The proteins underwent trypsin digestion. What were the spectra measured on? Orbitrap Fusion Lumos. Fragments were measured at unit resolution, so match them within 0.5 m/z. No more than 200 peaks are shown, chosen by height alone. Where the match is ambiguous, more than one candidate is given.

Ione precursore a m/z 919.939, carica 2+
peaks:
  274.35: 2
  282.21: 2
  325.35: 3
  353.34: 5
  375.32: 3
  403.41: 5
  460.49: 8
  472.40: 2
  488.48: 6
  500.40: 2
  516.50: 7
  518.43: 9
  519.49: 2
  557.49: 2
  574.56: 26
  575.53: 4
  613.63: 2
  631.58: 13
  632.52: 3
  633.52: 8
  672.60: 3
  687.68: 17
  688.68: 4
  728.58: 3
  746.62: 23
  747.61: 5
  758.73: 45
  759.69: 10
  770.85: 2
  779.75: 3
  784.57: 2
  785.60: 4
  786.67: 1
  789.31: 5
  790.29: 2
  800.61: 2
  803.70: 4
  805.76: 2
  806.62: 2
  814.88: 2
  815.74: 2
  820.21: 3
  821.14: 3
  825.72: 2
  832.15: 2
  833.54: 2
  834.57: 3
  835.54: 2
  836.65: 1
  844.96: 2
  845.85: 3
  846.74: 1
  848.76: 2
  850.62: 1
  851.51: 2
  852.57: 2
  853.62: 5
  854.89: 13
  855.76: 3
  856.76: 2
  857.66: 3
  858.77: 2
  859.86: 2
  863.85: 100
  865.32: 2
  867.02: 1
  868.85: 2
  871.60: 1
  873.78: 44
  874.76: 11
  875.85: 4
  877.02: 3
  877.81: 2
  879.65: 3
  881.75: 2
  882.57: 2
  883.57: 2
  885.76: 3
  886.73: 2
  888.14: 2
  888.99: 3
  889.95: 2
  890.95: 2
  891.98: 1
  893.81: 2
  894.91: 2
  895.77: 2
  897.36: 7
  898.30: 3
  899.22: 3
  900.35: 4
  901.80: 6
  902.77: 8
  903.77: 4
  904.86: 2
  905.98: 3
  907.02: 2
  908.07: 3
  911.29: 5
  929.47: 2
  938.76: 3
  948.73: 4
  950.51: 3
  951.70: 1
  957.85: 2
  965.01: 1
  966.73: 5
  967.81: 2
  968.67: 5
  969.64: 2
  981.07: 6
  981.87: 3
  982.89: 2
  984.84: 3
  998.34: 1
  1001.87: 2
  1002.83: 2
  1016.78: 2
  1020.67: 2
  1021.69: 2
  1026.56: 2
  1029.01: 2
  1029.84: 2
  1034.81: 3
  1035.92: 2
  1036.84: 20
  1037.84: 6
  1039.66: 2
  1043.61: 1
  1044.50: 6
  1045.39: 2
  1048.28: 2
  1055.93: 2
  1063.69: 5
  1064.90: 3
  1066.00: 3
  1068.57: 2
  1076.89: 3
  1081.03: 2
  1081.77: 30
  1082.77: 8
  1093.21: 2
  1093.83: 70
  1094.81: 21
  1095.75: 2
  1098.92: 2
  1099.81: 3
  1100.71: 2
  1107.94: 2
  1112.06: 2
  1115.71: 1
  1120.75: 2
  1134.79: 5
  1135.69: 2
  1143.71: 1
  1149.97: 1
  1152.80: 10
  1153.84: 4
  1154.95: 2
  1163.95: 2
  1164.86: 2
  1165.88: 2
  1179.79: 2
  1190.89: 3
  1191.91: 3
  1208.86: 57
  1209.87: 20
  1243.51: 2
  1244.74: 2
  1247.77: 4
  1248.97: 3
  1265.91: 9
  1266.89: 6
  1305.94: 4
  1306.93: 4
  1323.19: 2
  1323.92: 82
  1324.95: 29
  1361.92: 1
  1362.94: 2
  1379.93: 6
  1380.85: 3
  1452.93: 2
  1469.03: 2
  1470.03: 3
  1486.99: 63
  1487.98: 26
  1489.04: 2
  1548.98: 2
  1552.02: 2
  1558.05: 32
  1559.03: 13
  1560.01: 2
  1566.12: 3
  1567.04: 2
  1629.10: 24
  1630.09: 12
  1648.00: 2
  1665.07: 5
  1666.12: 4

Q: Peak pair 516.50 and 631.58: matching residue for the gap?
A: Spacing 115.08 -> aspartate (D), residue mass 115.03.

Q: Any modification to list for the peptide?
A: No, nothing to report.

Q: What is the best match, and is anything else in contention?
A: LPAAYDDGYDALNWVR - 0.99

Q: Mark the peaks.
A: y3 at 460.49 | y4 at 574.56 | y5 at 687.68 | y6 at 758.73 | y7 at 873.78 | y8 at 1036.84 | y9 at 1093.83 | y10 at 1208.86 | y11 at 1323.92 | y12 at 1486.99 | y13 at 1558.05 | y14 at 1629.10 | y15^2 at 863.85 | b5 at 516.50 | b6 at 631.58 | b7 at 746.62 | b8 at 803.70 | b9 at 966.73 | b10 at 1081.77 | b11 at 1152.80 | b12 at 1265.91 | b13 at 1379.93 | b14 at 1566.12 | b15 at 1665.07 | y9-NH3 at 1076.89 | y10-H2O at 1190.89 | y11-H2O at 1305.94 | y11-NH3 at 1306.93 | y12-H2O at 1469.03 | y15-H2O^2 at 854.89 | b7-H2O at 728.58 | b8-H2O at 785.60 | b9-H2O at 948.73 | b10-H2O at 1063.69 | b11-H2O at 1134.79 | b12-H2O at 1247.77 | b15-NH3 at 1648.00 | a5 at 488.48 | a9 at 938.76 | y4 13C at 575.53 | b6 13C at 632.52 | y5 13C at 688.68 | b7 13C at 747.61 | y6 13C at 759.69 | b8-H2O 13C at 786.67 | y7 13C at 874.76 | b9 13C at 967.81 | y8 13C at 1037.84 | b10 13C at 1082.77 | y9 13C at 1094.81 | b11-H2O 13C at 1135.69 | b11 13C at 1153.84 | y10 13C at 1209.87 | b12 13C at 1266.89 | y11 13C at 1324.95 | b13 13C at 1380.85 | y12 13C at 1487.98 | y13 13C at 1559.03 | b14 13C at 1567.04 | y14 13C at 1630.09 | b15 13C at 1666.12

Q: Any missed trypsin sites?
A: No site was missed.

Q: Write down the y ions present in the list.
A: y3, y4, y5, y6, y7, y8, y9, y10, y11, y12, y13, y14 and y15.

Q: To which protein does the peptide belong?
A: Alpha/beta hydrolase fold-3 domain-containing protein (SELMODRAFT_443107, D8RYH5), residues 584 to 599; it is shared, with other genes numbering 1.

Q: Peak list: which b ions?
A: b5, b6, b7, b8, b9, b10, b11, b12, b13, b14 and b15.